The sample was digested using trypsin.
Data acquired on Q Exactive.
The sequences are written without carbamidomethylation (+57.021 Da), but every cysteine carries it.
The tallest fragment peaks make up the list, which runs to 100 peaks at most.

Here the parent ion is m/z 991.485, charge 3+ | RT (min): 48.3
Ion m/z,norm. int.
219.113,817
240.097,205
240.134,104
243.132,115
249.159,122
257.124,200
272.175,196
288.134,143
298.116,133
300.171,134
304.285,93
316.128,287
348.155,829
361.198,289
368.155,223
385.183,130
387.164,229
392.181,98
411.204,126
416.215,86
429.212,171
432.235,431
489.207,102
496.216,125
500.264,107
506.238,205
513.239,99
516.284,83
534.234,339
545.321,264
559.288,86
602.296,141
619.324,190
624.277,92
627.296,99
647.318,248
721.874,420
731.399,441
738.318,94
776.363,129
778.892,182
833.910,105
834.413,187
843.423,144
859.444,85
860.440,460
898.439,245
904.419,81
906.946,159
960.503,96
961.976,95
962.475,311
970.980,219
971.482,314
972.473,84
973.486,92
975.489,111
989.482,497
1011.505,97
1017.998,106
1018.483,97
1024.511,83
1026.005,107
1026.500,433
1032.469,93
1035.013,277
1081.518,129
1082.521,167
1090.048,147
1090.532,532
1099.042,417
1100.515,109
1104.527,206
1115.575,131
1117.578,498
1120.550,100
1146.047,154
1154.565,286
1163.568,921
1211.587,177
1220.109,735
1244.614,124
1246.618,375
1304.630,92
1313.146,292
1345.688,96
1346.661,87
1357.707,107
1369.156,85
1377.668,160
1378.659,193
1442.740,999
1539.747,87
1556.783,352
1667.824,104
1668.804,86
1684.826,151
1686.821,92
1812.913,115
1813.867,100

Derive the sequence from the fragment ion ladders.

The 3+ precursor ion, m/z 991.485, has neutral mass 2971.433 Da.

Take water plus a proton (19.018) as the start and read the y series from the C-terminus:
y2 361.198: +342.180 = a gap that may be R + W (this step gives no order)
y3 432.235: +71.037 = A
y4 545.321: +113.086 = L/I
y5 731.399: +186.078 = W
y6 860.440: +129.041 = E
y7 989.482: +129.042 = E
y8 1117.578: +128.096 = K
y9 1246.618: +129.040 = E
y10 1345.688: +99.070 = V
y11 1442.740: +97.052 = P
y12 1556.783: +114.043 = N
y14 1812.913: +256.130 = a mass that would fit Q + Q
Mass difference, last y ion to MH+: 1159.53 = residues not identified by this step

The b series is read from the N-terminus and starts from a proton (1.007):
b2 219.113: +218.106 = a gap that may be A + F (this step gives no order)
b3 348.155: +129.042 = E
b4 534.234: +186.079 = W
b5 647.318: +113.084 = L/I
b6 776.363: +129.045 = E
b7 904.419: +128.056 = Q
b8 1032.469: +128.050 = Q

Across the two ladders, b 1032.469 to the complement of y 1812.913: 128.07 = Q

From these steps alone: [218.106]EWLEQQQ[256.130]NPVEKEEWLA[342.180]. Read L as L or I.

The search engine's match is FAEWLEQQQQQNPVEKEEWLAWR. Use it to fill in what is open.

FA accounts for the 218.106 gap (calc. 218.106).
QQ accounts for the 256.130 gap (calc. 256.117).
WR accounts for the 342.180 gap (calc. 342.180).
Its calculated mass is 2971.425 Da, and the precursor gives 2971.433.

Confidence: 99%
Explained peaks: [(219.11, "b2"), (243.13, "LE internal"), (257.12, "QQ internal"), (272.18, "WL-CO internal"), (288.13, "EW-CO internal"), (298.12, "EW-H2O internal"), (300.17, "WL internal"), (316.13, "EW internal"), (348.16, "b3"), (361.20, "y2"), (385.18, "QQQ internal"), (387.16, "AEW internal"), (411.20, "EWL-H2O internal"), (429.21, "EWL internal"), (432.24, "y3"), (506.24, "a4"), (513.24, "QQQQ internal"), (534.23, "b4"), (545.32, "y4"), (559.29, "y8^2+"), (619.32, "a5"), (647.32, "b5"), (721.87, "y11^2+"), (731.40, "y5"), (776.36, "b6"), (778.89, "y12^2+"), (834.41, "y13-NH3^2+"), (860.44, "y6"), (898.44, "y14-NH3^2+"), (904.42, "b7"), (906.95, "y14^2+"), (961.98, "y15-H2O^2+"), (962.48, "y15-NH3^2+"), (970.98, "y15^2+"), (971.48, "y15^2+ isotope"), (989.48, "y7"), (1026.01, "y16-H2O^2+"), (1026.50, "y16-NH3^2+"), (1032.47, "b8"), (1035.01, "y16^2+"), (1090.53, "y17-NH3^2+"), (1099.04, "y17^2+"), (1117.58, "y8"), (1154.57, "y18-H2O^2+"), (1163.57, "y18^2+"), (1211.59, "y19-NH3^2+"), (1220.11, "y19^2+"), (1246.62, "y9"), (1304.63, "y20-NH3^2+"), (1313.15, "y20^2+"), (1345.69, "y10"), (1369.16, "y21-NH3^2+"), (1377.67, "y21^2+"), (1442.74, "y11"), (1539.75, "y12-NH3"), (1556.78, "y12"), (1667.82, "y13-NH3"), (1812.91, "y14")]